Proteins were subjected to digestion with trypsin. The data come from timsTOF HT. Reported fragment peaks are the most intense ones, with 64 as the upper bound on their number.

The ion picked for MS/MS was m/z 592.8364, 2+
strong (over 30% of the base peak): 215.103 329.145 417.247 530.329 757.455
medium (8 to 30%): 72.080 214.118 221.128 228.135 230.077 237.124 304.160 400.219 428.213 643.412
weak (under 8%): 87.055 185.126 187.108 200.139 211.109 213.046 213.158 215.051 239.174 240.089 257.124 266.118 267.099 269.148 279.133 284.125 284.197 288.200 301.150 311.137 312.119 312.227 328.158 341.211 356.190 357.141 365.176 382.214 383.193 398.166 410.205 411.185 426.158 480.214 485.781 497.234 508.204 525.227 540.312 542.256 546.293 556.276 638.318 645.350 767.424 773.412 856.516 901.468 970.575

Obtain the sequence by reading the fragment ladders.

Precursor neutral mass is 1183.658 Da (m/z 592.8364, charge state 2+).

The y series goes from the C-terminus, and its starting value is water plus a proton (19.018):
y2 304.160: +285.142 = a gap (could be E + R, or V + W, in either order)
y3 417.247: +113.087 = L/I
y4 530.329: +113.082 = L/I
y5 643.412: +113.083 = L/I
y6 757.455: +114.043 = N
y7 856.516: +99.061 = V
y8 970.575: +114.059 = N
Gap from the last y ion to MH+: 214.09 = a gap (could be D + V, in either order)

With a proton (1.007) as the starting point, the b ladder from the N-terminus reads:
b2 215.103: +214.096 = a gap (could be D + V, in either order)
b3 329.145: +114.042 = N
b4 428.213: +99.068 = V
b5 542.256: +114.043 = N

That gives <gap 214.096>NVNLLL<gap 285.142>; these steps do not settle the rest. Leu and Ile weigh the same, so both are written L.

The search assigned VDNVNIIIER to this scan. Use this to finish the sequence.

VD accounts for the 214.096 gap (calc. 214.095).
ER accounts for the 285.142 gap (calc. 285.144).
The whole peptide comes to 1183.656 Da, against 1183.658 measured.

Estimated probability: 0.99
Peak annotations: 304.160 y2, 417.247 y3, 530.329 y4, 643.412 y5, 757.455 y6, 856.516 y7, 970.575 y8, 485.781 y8++, 215.103 b2, 329.145 b3, 428.213 b4, 542.256 b5, 400.219 y3-NH3, 311.137 b3-H2O, 312.119 b3-NH3, 410.205 b4-H2O, 411.185 b4-NH3, 525.227 b5-NH3, 638.318 b6-NH3, 187.108 a2, 301.150 a3, 200.139 internal-NI-CO, 214.118 internal-NV, 228.135 internal-NI, 230.077 internal-DN, 328.158 internal-NVN, 72.080 imm(V), 87.055 imm(N)
Likely interfering peptide: ALVQQVEELR, 2+, precursor 592.84. Ions: 185.126 b2, 284.197 b3, 288.200 y2, 540.312 b5, 773.412 y6, 901.468 y7